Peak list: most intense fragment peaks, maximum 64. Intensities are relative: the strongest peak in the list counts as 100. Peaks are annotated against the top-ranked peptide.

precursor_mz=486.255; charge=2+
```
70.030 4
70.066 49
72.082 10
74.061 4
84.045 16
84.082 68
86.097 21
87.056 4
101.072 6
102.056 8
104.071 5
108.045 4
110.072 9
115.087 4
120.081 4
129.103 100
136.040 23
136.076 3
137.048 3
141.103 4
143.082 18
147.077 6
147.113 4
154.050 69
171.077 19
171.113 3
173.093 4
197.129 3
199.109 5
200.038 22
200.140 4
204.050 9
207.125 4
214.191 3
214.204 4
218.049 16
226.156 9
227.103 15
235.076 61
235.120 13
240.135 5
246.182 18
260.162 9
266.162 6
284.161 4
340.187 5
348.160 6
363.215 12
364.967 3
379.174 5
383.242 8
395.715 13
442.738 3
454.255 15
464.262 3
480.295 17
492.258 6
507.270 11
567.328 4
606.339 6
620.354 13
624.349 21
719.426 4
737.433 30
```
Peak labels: 246.182 -> y2; 383.242 -> y3; 480.295 -> y4; 567.328 -> y5; 624.349 -> y6; 737.433 -> y7; 442.738 -> y8(2+); 235.076 -> b2; 348.160 -> b3; 606.339 -> y6-H2O; 719.426 -> y7-H2O; 171.077 -> b2-CH4SO; 284.161 -> b3-CH4SO; 454.255 -> prec-CH4SO(2+); 363.215 -> int. PHK; 379.174 -> int. GSPH; 70.066 -> Imm-P; 72.082 -> Imm-V; 84.082 -> Imm-K-NH3; 86.097 -> Imm-L/I; 110.072 -> Imm-H
Peptide call: SM[Oxidation]LGSPHKV
How sure: 0.99
Modifications: oxidation on M2
Chemical formula: C41H70N12O13S
Calculated mass: 970.4906 Da
Share of listed intensity explained: 45%
Bond coverage: 7 of 8
Source protein: Phagosome assembly factor 1 (PHAF1, Q9BSU1)
Organism: Homo sapiens
Observed mass: 970.495 Da

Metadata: Organism: Homo sapiens. The analysis was done without digesting the sample with a protease. The instrument in this experiment was Q Exactive HF; ions were fragmented by HCD.